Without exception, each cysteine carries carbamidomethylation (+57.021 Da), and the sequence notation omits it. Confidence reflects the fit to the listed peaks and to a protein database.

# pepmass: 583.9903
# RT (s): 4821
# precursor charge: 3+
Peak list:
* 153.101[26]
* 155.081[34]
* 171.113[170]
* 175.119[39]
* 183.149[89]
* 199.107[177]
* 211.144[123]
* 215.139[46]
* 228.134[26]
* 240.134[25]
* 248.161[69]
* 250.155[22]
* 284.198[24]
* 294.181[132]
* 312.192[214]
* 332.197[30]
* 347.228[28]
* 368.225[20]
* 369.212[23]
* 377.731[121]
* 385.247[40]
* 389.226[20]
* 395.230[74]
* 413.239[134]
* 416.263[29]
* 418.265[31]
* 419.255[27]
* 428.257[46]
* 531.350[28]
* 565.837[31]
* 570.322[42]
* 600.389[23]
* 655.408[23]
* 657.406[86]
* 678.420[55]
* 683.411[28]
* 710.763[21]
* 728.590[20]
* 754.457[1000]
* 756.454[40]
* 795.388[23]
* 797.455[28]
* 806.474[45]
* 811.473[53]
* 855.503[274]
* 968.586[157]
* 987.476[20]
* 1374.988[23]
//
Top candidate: KQIEALNM(ox)GAFLAVTK - probable
Modified residues: oxidation on M8 | Elemental formula: C78H132N20O23S | Monoisotopic mass: 1748.9495 Da | Precursor error: -0.2 ppm | Cleavages seen: 9 of 15 | Protein match: Probable cytosol aminopeptidase (pepA, Q1LJJ6) | Residues: 239-254 | Protein's organism: Cupriavidus metallidurans | Measured neutral mass: 1748.949 Da | Residues the ladder does not order: K1-A5, G9-A10, T15-K16
Ion assignments: 240.134 [b2-NH3], 248.161 [y2], 347.228 [y3], 395.230 [y8-NH3(2+)], 418.265 [y4], 531.350 [y5], 570.322 [b5], 678.420 [y6], 683.411 [b6], 797.455 [b7], 806.474 [y8]
Probably co-isolated: TPLTPGALAGIR, charge 2, m/z 583.85; its peaks: 175.119 [y1], 199.107 [b2], 312.192 [b3], 413.239 [b4], 416.263 [y4], 657.406 [y7], 754.457 [y8], 855.503 [y9], 968.586 [y10]

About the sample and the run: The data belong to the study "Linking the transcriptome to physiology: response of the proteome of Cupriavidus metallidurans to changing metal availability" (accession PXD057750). Species sampled: Cupriavidus metallidurans CH34. Sample conditions: medium: Tris-buffered mineral salt medium with sodium gluconate. The peptides come from proteins digested with trypsin. The instrument in this experiment was Orbitrap Exploris 480; ions were fragmented by HCD.